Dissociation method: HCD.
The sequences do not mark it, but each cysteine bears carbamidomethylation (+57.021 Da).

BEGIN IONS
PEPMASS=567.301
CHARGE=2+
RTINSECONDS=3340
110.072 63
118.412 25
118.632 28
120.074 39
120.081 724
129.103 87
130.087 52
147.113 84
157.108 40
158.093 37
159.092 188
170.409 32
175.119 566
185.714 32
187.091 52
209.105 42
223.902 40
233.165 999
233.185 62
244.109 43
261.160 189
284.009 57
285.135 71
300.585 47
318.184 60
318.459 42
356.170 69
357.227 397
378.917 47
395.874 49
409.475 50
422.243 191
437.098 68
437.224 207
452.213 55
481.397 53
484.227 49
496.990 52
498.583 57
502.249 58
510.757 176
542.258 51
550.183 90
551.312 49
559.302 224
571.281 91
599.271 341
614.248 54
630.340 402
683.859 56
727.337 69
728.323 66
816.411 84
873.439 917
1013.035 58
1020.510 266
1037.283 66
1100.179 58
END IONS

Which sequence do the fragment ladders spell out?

The precursor appears at m/z 567.301 with charge 2+; its neutral mass is 1132.587 Da.

y series, read from the C-terminus, beginning at water plus a proton (19.018):
y1 147.113: +128.095 = K
y3 422.243: +275.130 = maybe F + Q, or K + M(+15.99); order not shown
y4 559.302: +137.059 = H
y5 630.340: +71.038 = A
y6 816.411: +186.071 = W
y7 873.439: +57.028 = G
y8 1020.510: +147.071 = F
Delta mass, final y ion to intact peptide (MH+): 113.08 = L/I

b ladder (N-terminus first), start = proton (1.007):
b2 261.160: +260.153 = maybe F + L/I; order not shown
b3 318.184: +57.024 = G

From these steps alone: LFGWAH{275.130}K. Any L could be I.

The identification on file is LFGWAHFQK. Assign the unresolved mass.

275.130 = FQ (calculated 275.127)
The peptide's calculated mass is 1132.582 Da.

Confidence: very strong, 99%
Peak assignments: {"H immonium": 110.07, "F immonium": 120.08, "y1-H2O": 129.10, "y1-NH3": 130.09, "y1": 147.11, "W immonium": 159.09, "int(AH)": 209.11, "a2": 233.17, "int(GW)": 244.11, "b2": 261.16, "int(HF)": 285.14, "b3": 318.18, "y3": 422.24, "y7++": 437.22, "y8-NH3++": 502.25, "y8++": 510.76, "y4": 559.30, "y5": 630.34, "y6": 816.41, "y7": 873.44, "y8": 1020.51}